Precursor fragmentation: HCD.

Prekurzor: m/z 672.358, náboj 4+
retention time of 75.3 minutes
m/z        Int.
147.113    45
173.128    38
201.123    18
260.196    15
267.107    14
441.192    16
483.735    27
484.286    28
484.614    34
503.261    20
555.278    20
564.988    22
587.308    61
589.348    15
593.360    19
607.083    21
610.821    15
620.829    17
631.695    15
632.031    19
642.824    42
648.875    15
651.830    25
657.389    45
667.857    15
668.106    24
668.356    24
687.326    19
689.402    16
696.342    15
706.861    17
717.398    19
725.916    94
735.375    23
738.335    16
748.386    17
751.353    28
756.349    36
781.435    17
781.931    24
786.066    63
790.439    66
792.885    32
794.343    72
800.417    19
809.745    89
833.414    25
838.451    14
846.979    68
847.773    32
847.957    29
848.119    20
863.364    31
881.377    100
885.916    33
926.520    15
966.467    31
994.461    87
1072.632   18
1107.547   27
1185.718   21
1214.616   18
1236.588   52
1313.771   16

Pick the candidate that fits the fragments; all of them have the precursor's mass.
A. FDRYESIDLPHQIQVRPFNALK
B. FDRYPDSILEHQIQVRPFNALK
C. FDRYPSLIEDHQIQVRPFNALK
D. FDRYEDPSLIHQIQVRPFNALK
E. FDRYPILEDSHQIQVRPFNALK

Select B (FDRYPDSILEHQIQVRPFNALK).

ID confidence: secure
Identified fragments:
147.113 → y1
260.196 → y2
689.402 → y6
1072.632 → y9
1185.718 → y10
593.360 → y10^2
1313.771 → y11
657.389 → y11^2
725.916 → y12^2
790.439 → y13^2
846.979 → y14^2
564.988 → y14^3
631.695 → y16^3
794.343 → b6
881.377 → b7
441.192 → b7^2
994.461 → b8
1107.547 → b9
1236.588 → b10
687.326 → b11^2
751.353 → b12^2
786.066 → b19^3
809.745 → b20^3
648.875 → y11-NH3^2
717.398 → y12-NH3^2
781.435 → y13-H2O^2
781.931 → y13-NH3^2
863.364 → b7-H2O
966.467 → a8
667.857 → precursor-H2O^4
668.106 → precursor-NH3^4
173.128 → internal SI-CO
201.123 → internal SI
267.107 → internal EH
632.031 → y16^3 isotope
668.356 → precursor-NH3^4 isotope